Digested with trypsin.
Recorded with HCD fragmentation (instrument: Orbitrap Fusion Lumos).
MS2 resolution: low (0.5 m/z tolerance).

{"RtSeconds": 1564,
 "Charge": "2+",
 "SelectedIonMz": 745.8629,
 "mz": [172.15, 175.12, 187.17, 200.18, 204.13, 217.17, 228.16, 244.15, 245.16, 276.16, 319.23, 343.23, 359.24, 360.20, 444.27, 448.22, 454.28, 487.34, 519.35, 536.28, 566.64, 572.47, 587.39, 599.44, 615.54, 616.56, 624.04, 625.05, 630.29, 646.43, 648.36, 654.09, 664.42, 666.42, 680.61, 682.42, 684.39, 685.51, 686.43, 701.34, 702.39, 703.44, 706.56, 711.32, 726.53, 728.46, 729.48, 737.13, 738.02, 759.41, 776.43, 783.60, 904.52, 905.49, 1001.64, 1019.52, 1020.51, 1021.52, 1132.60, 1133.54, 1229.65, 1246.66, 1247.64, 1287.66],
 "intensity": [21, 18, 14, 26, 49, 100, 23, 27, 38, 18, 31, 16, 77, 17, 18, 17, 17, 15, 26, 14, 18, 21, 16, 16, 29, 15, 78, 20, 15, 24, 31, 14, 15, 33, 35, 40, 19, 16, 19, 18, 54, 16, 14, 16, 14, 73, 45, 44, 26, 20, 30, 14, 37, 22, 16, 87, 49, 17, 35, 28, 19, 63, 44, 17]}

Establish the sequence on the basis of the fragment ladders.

Precursor m/z 745.8629, charge 2+, neutral mass 1489.711 Da.

y series read C-terminus first; origin at water plus a proton (19.018):
y2 204.13: +185.11 = a gap that fits A + N, or G + K/Q (order open)
y3 319.23: +115.10 = D
y4 448.22: +128.99 = E
y5 519.35: +71.13 = A
y6 648.36: +129.01 = E
y7 776.43: +128.07 = K/Q
y8 904.52: +128.09 = K/Q
y9 1019.52: +115.00 = D
y10 1132.60: +113.08 = L/I
y11 1246.66: +114.06 = N
What remains between the final y ion and the whole peptide (MH+)? 244.06 = a gap that fits D + E, or F + P, or L/I + M, or M(+15.99) + P (order open)

b series, read from the N-terminus, starting from a proton (1.007):
b2 245.16: +244.15 = a gap that fits D + E, or F + P, or L/I + M, or M(+15.99) + P (order open)
b3 359.24: +114.08 = N
b5 587.39: +228.15 = a gap that fits D + L/I, or E + V, or M + P, or N + N (order open)
b? 1287.66: +700.27 = an unresolved gap
Going from the last b ion to the whole peptide (MH+ minus water): 185.05 = a gap that fits A + N, or G + K/Q (order open)

Putting the steps together: {244.15}NLD(K/Q)(K/Q)EAED{185.11}. This is not a full sequence. L = Leu or Ile.

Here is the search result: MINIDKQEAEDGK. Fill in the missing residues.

MI weighs 244.125, for the gap of 244.15.
GK weighs 185.116, for the gap of 185.11.
The whole peptide comes to 1489.708 Da, against 1489.711 measured.

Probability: 99%
Ion assignments: 187.17 (y2-NH3), 204.13 (y2), 217.17 (a2), 245.16 (b2), 319.23 (y3), 359.24 (b3), 360.20 (b3+i), 448.22 (y4), 454.28 (b4-H2O), 519.35 (y5), 587.39 (b5), 624.04 (y11(2+)), 630.29 (y6-H2O), 648.36 (y6), 680.61 (y12(2+)), 737.13 (prec-H2O(2+)), 759.41 (y7-NH3), 776.43 (y7), 904.52 (y8), 905.49 (y8+i), 1019.52 (y9), 1020.51 (y9+i), 1132.60 (y10), 1133.54 (y10+i), 1229.65 (y11-NH3), 1246.66 (y11), 1247.64 (y11+i), 1287.66 (b11)